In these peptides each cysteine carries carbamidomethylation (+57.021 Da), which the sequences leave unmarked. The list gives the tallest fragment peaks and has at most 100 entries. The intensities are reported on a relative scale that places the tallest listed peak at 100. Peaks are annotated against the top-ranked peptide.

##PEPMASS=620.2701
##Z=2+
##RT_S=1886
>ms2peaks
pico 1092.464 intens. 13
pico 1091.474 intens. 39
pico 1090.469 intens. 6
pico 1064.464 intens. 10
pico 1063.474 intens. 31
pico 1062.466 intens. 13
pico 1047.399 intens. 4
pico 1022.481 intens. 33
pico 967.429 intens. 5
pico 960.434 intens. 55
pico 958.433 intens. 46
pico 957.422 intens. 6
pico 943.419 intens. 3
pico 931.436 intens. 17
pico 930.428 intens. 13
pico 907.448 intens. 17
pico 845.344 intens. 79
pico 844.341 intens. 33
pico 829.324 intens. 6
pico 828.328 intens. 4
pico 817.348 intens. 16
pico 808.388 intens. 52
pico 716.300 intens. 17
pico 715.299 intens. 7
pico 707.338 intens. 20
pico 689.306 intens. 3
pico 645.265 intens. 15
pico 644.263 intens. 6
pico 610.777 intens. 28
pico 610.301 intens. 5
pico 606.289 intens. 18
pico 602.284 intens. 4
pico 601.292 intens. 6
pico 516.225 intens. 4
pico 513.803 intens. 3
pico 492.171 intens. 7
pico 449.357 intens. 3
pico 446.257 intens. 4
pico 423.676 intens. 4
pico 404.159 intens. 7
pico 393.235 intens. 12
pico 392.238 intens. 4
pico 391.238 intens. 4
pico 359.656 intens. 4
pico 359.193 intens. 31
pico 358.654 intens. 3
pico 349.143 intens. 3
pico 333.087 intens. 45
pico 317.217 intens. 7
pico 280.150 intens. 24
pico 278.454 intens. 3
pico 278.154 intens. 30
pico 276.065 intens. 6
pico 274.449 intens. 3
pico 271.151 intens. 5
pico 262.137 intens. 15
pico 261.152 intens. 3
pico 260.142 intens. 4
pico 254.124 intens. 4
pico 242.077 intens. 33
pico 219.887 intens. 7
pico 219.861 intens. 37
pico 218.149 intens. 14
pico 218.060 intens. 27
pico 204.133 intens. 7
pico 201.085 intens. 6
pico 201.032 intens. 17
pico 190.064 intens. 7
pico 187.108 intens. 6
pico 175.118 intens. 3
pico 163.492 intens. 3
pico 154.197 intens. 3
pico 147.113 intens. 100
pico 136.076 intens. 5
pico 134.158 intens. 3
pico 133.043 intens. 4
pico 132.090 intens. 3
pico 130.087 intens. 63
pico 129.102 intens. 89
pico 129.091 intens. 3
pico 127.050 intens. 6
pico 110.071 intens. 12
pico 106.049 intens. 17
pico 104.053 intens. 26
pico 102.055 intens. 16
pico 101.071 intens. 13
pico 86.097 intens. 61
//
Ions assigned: y1+ (147.11), y2+ (218.15), y3+ (317.22), y4+ (446.26), y5+ (606.29), y6+ (707.34), y7+ (808.39), y8+ (907.45), y9+ (1022.48), b2+ (218.06), b3+ (333.09), y1-H2O+ (129.10), y1-NH3+ (130.09), a2+ (190.06), int. TTCE (492.17), imm. E (102.06), imm. C(cam) (133.04)
Match: GCDVTTCEVAK, near certain
Mods: only the fixed ones
Elemental formula: C48H82N14O20S2
Cleavages seen: 9 of 10
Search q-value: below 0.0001
Measured neutral mass: 1238.526 Da
Order taken from the database: G1-C2

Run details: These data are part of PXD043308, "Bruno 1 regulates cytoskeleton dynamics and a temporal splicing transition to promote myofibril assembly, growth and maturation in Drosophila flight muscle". The sample was obtained from Drosophila melanogaster. Recorded for this sample: material: flight muscle. Digested with trypsin. The instrument was Q Exactive HF, and the fragmentation method was HCD.